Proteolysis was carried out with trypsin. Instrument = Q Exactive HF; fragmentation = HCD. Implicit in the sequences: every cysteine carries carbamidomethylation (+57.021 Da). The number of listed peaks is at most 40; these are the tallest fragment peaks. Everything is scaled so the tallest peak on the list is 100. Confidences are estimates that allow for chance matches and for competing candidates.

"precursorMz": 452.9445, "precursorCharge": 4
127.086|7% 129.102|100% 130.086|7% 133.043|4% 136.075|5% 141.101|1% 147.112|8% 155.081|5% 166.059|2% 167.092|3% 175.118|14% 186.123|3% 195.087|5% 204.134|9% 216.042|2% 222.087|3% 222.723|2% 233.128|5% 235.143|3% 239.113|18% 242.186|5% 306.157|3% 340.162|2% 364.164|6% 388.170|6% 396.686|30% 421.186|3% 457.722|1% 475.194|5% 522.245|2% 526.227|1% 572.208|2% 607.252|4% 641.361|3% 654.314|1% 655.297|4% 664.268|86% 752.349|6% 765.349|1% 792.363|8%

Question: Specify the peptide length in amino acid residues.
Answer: Length: 15 residues.

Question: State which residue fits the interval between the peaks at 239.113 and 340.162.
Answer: For a gap of 101.049, the match is threonine (T), with residue mass 101.048.

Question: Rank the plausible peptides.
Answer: THTGEKPYECNQCGK (strong, 95%)

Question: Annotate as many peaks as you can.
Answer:
| m/z | ion |
|---|---|
| 129.102 | y1-H2O |
| 130.086 | y1-NH3 |
| 133.043 | imm. C(cam) |
| 136.075 | imm. Y |
| 147.112 | y1 |
| 186.123 | y2-H2O |
| 204.134 | y2 |
| 239.113 | b2 |
| 340.162 | b3 |
| 364.164 | y3 |
| 457.722 | b8++ |
| 475.194 | y4-NH3 |
| 522.245 | b9++ |
| 526.227 | b5 |
| 654.314 | b6 |
Likely co-fragmented peptide: IKGGEMDR (2+), giving y1 175.118, b2 242.186, y3 421.186, y5 607.252, y6 664.268, y7 792.363